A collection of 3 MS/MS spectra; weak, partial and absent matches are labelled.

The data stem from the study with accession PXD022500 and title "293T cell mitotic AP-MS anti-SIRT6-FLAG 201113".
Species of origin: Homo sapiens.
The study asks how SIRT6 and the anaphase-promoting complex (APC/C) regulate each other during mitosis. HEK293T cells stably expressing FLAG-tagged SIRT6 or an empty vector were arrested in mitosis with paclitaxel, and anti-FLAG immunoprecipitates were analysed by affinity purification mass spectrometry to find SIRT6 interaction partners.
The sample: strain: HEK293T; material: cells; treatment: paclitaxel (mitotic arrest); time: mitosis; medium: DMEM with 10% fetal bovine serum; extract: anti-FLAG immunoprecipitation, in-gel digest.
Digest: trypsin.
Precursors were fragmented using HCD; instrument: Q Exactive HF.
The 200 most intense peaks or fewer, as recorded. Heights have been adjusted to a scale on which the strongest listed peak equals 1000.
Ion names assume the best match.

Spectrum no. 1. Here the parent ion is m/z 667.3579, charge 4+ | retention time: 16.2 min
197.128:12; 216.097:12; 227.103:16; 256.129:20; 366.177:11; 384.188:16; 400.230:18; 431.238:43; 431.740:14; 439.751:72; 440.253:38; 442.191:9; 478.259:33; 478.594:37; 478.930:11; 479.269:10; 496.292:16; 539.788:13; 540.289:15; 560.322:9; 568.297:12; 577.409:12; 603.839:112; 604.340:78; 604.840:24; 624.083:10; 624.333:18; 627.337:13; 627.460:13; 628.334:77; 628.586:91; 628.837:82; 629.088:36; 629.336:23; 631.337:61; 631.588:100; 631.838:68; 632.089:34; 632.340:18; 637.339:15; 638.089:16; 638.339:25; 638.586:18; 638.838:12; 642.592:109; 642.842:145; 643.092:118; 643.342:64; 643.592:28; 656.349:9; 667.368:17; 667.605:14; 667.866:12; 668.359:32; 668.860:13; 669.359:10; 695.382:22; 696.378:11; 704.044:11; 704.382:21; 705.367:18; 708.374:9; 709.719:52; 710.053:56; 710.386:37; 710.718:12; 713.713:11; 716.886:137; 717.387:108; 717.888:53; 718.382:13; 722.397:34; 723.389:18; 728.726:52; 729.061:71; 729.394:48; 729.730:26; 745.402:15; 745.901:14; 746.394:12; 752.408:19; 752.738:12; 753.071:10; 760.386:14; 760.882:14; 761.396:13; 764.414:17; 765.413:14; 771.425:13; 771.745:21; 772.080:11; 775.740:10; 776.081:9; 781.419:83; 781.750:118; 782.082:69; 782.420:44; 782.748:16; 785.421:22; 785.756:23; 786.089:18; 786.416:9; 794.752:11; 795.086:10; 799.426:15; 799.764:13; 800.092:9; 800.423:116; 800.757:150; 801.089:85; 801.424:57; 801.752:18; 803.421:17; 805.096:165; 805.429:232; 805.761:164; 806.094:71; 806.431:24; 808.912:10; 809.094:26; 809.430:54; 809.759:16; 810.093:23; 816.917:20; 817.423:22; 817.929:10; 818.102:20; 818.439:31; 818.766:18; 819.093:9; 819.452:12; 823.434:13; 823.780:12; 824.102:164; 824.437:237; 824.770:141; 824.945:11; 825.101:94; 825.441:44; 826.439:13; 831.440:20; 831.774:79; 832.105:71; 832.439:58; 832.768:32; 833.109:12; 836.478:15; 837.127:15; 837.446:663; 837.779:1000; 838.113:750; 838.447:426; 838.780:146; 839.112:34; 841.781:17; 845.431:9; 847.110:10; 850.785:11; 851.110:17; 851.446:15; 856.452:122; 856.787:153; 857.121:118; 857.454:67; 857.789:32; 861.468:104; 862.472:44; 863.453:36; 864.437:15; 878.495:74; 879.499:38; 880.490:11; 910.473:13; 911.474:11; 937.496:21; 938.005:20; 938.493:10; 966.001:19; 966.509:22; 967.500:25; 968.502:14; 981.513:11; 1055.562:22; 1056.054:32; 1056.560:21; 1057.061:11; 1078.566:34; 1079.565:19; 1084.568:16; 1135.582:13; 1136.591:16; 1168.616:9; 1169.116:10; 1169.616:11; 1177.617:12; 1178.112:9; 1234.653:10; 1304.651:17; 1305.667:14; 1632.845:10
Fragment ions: none made
First choice: none found
Measured neutral mass: 2665.402 Da

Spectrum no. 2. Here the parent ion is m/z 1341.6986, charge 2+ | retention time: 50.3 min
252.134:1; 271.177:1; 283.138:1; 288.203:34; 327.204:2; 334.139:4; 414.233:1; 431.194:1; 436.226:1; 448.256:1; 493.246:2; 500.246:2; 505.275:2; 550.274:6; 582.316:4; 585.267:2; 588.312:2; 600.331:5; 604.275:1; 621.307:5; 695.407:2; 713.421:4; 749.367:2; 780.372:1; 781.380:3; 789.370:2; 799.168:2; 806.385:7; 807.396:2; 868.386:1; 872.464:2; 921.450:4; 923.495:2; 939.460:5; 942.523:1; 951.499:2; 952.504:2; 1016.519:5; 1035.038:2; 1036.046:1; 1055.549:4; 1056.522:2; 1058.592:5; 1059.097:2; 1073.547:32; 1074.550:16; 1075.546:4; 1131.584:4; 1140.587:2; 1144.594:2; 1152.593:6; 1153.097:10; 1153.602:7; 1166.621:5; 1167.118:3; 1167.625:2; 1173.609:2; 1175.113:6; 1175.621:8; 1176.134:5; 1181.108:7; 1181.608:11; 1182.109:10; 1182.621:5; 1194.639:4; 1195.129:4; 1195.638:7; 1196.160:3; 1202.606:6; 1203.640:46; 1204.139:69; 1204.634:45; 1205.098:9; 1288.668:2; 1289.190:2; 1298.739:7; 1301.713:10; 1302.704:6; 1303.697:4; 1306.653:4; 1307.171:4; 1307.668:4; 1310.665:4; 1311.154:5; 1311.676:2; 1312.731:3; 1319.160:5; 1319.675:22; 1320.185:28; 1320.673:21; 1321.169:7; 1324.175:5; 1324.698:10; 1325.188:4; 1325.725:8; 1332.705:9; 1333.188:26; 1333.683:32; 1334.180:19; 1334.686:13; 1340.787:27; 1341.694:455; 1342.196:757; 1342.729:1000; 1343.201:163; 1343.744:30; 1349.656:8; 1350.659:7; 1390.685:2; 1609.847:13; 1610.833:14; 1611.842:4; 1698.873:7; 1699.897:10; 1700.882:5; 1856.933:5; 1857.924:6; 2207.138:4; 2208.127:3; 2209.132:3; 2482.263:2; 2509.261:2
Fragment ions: y4 = 436.226, y5 +G = 493.246, y6 +G = 550.274, y7 +A = 621.307, y8 +Q = 749.367, y9 +G = 806.385, y11 +PI = 1016.519, y12 +G = 1073.547, y13 +E = 1202.606, y14 +F = 1349.656, y17(2+) +PLR[+28.0313] = 872.464, y19(2+) +GT = 951.499, y24(2+) = 1175.113, y25(2+) +G = 1203.640, b3 +FEG = 334.139, b4 +P = 431.194, b6 +PG = 585.267, b8 +PV = 781.380, b10 +GT = 939.460, b15 = 1609.847, b24(2+) = 1152.593, b25(2+) +G = 1181.108, y7-17 = 604.275, y9-17 = 789.370, y12-17 = 1056.522, y24-17(2+) = 1166.621, y25-18(2+) = 1194.639, b10-18 = 921.450, b12-18 = 1131.584, precursor-18(2+) = 1332.705, precursor-17(2+) = 1333.188, precursor(2+) = 1341.694, int(GPP) = 252.134, int(PPGPV) = 448.256, int(PPGPVG) = 505.275, y9+i = 807.396, y12+i = 1074.550, y12+2i = 1075.546, b24(2+)+i = 1153.097, b24(2+)+2i = 1153.602, y24-17(2+)+i = 1167.118, y24-17(2+)+2i = 1167.625, y24(2+)+i = 1175.621, b25(2+)+i = 1181.608, b25(2+)+2i = 1182.109, b25(2+)+3i = 1182.621, y25(2+)+i = 1204.139, y25(2+)+2i = 1204.634, precursor-17(2+)+i = 1333.683, precursor-17(2+)+2i = 1334.180, precursor-17(2+)+3i = 1334.686, precursor(2+)+i = 1342.196, y14+i = 1350.659
First choice: FEGPPGPVGTPLR[+28.0313]FEGPIGQAGGGGFR (prob. 0.85)
Matched intensity: 52%
Protein: Pre-mRNA cleavage complex 2 protein Pcf11 (PCF11, O94913)
Position in protein: 821-847
Measured neutral mass: 2681.383 Da
Order not shown by the fragments: F1-E2, P5-G6, P7-V8, G9-T10, P11-R13, P17-I18, F26-R27

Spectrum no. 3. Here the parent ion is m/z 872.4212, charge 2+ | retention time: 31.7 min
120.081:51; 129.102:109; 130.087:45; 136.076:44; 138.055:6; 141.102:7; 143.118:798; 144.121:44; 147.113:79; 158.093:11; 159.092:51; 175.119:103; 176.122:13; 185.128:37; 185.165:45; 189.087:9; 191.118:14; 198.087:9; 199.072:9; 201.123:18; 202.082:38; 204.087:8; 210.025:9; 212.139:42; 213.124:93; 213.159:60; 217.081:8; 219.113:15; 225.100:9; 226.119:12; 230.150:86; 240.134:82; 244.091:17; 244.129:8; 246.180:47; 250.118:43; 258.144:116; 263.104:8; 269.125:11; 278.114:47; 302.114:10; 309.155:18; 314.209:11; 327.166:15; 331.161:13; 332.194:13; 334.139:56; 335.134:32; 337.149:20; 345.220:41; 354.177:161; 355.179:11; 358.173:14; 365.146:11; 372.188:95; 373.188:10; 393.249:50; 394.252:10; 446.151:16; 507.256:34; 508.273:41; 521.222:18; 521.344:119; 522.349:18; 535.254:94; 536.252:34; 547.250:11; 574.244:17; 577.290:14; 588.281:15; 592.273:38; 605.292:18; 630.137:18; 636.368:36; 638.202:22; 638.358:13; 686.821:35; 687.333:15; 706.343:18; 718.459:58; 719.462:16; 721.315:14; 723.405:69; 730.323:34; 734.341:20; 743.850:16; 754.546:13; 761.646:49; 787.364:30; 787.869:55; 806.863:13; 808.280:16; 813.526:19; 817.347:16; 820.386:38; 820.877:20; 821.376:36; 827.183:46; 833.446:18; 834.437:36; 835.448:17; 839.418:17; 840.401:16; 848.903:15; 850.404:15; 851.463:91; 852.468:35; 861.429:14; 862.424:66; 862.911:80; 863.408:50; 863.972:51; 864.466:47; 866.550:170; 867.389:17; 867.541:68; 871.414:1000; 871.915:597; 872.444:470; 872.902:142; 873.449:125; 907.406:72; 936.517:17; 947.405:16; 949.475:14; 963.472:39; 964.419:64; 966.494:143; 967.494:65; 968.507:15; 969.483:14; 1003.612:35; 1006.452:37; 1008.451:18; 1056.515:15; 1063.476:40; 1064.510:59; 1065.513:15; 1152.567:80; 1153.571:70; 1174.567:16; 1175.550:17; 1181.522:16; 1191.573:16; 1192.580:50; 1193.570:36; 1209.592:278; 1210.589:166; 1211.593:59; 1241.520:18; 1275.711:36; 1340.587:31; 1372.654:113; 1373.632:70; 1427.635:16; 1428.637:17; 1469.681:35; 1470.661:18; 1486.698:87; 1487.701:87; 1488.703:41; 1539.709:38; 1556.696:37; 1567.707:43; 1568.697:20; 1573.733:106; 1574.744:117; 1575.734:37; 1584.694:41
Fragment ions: y1 +K = 147.113, y2 +V = 246.180, y3 +F = 393.249, y4 +K = 521.344, y5 +D = 636.368, y6 +S = 723.405, y7 +Q = 851.463, y8 +D = 966.494, y9 +W = 1152.567, y10 +G = 1209.592, y10(2+) = 605.292, y11 +Y = 1372.654, y11(2+) = 686.821, y12 +N = 1486.698, y12(2+) = 743.850, y13 +S = 1573.733, y13(2+) = 787.364, b2 +[+57.0215]-IS = 258.144, b3 +N = 372.188, b4 +Y = 535.254, b5 +G = 592.273, y1-18 = 129.102, y1-17 = 130.087, y7-18 = 833.446, y7-17 = 834.437, y10-18 = 1191.573, y12-17 = 1469.681, y13-17 = 1556.696, b2-18 = 240.134, b3-18 = 354.177, a1 = 143.118, a2 = 230.150, a4 = 507.256, int(SN) = 202.082, int(DQ) = 244.091, int(DK) = 244.129, int(NY-28) = 250.118, int(NY) = 278.114, int(WD) = 302.114, int(SDK) = 331.161, int(NYG) = 335.134, int(SNY) = 365.146, int(DQSD) = 446.151, imm F = 120.081, imm Y = 136.076, imm W = 159.092, a1+i = 144.121, b3-18+i = 355.179, b3+i = 373.188, y3+i = 394.252, y4+i = 522.349, b4+i = 536.252, y13(2+)+i = 787.869, y7+i = 852.468, y8+i = 967.494, y9+i = 1153.571, y10+i = 1210.589, y10+2i = 1211.593, y12+i = 1487.701, y12+2i = 1488.703, y13+i = 1574.744
First choice: [+57.0215]-ISNYGWDQSDKFVK (prob. 0.80)
Measured neutral mass: 1742.828 Da